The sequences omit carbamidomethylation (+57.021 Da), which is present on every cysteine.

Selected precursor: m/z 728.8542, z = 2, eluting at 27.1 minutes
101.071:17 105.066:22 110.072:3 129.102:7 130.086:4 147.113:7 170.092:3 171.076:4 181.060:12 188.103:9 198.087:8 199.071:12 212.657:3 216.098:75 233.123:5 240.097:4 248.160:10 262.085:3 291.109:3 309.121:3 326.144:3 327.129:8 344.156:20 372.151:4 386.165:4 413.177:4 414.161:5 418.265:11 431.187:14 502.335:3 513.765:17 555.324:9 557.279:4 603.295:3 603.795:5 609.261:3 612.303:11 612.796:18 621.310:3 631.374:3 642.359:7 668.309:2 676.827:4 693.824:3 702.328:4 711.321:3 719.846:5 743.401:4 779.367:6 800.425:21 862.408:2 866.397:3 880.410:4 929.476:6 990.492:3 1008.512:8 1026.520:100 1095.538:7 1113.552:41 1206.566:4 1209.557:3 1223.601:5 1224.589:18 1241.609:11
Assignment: SQQSPEGTSHGLTK
Confidence in the match: 0.99
Matched intensity: 81%
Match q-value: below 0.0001
Observed mass: 1455.694 Da
Residues the ladder does not order: S1-Q2, P5-E6, G11-L12
Labelled peaks:
Q immonium	101.071
H immonium	110.072
y1-H2O	129.102
y1-NH3	130.086
y1	147.113
a2	188.103
b2-H2O	198.087
b2-NH3	199.071
b2	216.098
y2	248.160
b3-H2O	326.144
b3-NH3	327.129
b3	344.156
b4-H2O	413.177
b4-NH3	414.161
y4	418.265
b4	431.187
y10^2+	513.765
y5	555.324
y11^2+	557.279
internal-PEGTSH	609.261
y12-H2O^2+	612.303
y12-NH3^2+	612.796
y12^2+	621.310
y6	642.359
y13-NH3^2+	676.827
precursor-H2O^2+	719.846
y7	743.401
y8	800.425
y10-H2O	1008.512
y10	1026.520
y11-H2O	1095.538
y11	1113.552
b12	1209.557
y12-H2O	1223.601
y12-NH3	1224.589
y12	1241.609

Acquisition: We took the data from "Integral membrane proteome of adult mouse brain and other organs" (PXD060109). Source species: Mus musculus. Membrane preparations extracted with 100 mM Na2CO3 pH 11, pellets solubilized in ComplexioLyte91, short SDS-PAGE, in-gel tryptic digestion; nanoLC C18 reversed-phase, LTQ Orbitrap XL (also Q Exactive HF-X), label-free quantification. Sample details: genotype: wild type; material: kidney; extract: integral membrane fraction (carbonate-extracted); time: adult. The proteins were cleaved with trypsin.